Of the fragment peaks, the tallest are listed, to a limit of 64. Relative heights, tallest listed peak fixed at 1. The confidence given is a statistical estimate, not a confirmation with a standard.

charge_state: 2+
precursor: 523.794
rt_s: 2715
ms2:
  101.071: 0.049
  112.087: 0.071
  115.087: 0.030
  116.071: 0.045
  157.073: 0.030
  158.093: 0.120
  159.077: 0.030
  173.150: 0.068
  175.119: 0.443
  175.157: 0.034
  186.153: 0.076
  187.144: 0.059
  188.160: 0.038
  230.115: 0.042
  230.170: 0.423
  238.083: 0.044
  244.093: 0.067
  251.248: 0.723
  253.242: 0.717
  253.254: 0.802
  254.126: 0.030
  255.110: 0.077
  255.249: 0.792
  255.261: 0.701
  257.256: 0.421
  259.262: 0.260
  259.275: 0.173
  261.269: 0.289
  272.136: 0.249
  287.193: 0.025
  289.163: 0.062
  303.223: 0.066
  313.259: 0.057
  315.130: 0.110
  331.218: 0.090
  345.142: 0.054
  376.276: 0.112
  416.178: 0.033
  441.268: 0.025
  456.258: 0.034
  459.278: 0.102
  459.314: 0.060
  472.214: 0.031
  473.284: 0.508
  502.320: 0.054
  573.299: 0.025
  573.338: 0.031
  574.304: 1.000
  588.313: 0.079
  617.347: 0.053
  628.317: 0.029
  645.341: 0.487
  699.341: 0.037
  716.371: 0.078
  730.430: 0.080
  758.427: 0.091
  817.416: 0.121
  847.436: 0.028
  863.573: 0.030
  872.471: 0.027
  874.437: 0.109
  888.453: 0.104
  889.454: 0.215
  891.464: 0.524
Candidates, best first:
1. (tmt)-TQDAINR: confident
Modified residues: a TMT 6/10/11-plex tag on the N-terminus; Elemental formula: C40[13C]4H76N13[15N]O15; Matched intensity: 38%; Protein: DDRGK domain-containing protein 1 (MGAL_10B011146, A0A8B6H208); Protein positions: 222-228; Organism: Mytilus galloprovincialis; Precursor neutral mass: 1045.573 Da
What each peak is:
mz,ion
574.304,b(3)
473.284,y(4)
645.341,b(4)
175.119,y(1)
230.170,whole tag
272.136,y(2)-17
158.093,y(1)-17
315.130,int(QDA)
459.278,b(2)
758.427,b(5)
331.218,b(1)
730.430,a(5)
588.313,y(5)
716.371,y(6)
112.087,imm. R-17
303.223,a(1)
289.163,y(2)
617.347,a(4)
101.071,imm. Q
699.341,y(6)-17
456.258,y(4)-17
628.317,b(4)-17
872.471,b(6)
441.268,b(2)-18

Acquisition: Sample species: Mytilus galloprovincialis. The sample: material: oocytes; multiplexed conditions: seawater control, DMSO 1.5 M, ethylene glycol 1.5 M, each cryoprotectant with flash freezing or monitored slow freezing; fraction: 2. Cleaved with trypsin. Instrument | LTQ Orbitrap Elite.